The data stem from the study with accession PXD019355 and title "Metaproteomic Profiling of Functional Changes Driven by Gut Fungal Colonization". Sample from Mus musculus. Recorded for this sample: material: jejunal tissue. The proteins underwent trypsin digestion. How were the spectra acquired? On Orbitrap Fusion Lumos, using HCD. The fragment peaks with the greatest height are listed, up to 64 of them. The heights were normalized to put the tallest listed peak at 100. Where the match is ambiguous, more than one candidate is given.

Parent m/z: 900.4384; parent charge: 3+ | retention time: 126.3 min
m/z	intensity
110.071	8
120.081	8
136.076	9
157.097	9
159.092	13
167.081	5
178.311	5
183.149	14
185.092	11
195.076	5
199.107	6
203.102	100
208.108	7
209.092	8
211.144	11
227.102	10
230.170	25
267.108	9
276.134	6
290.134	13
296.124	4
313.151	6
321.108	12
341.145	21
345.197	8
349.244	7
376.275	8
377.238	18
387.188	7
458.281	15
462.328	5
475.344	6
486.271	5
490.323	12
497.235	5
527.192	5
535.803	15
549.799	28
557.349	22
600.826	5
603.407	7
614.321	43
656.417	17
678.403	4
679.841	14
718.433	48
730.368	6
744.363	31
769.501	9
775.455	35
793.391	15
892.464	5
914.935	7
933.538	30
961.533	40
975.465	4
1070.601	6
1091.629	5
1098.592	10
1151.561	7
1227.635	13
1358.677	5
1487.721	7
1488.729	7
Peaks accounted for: immonium H at 110.071, immonium F at 120.081, immonium W at 159.092, PL-CO internal at 183.149, y2-H2O at 185.092, EP-CO internal at 199.107, y2 at 203.102, EP-H2O internal at 209.092, PL internal at 211.144, EP internal at 227.102, intact tag at 230.170, HE internal at 267.108, FQ internal at 276.134, y3 at 290.134, QPS internal at 313.151, PEN internal at 341.145, a1 at 349.244, b1 at 377.238, y4 at 387.188, a2 at 462.328, PLFQ internal at 486.271, b2 at 490.323, y5-H2O at 497.235, HEME internal at 527.192, b7(2+) at 549.799, b3 at 603.407, b8(2+) at 614.321, b9(2+) at 679.841, b4 at 718.433, b10(2+) at 744.363, b5 at 775.455, a6 at 933.538, b6 at 961.533, a7 at 1070.601, b7 at 1098.592, b8 at 1227.635, b9 at 1358.677, b10 at 1487.721, b10 iso1 at 1488.729
Proposed peptide: (+229.16)-FILDGWHEMEPENPLFQPSPS
How sure: firm, 99%
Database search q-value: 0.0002
Measured neutral mass: 2698.293 Da
Peptide ends: one end was not made by the enzyme
Stretches of unproven order: P11-Q17, P20-S21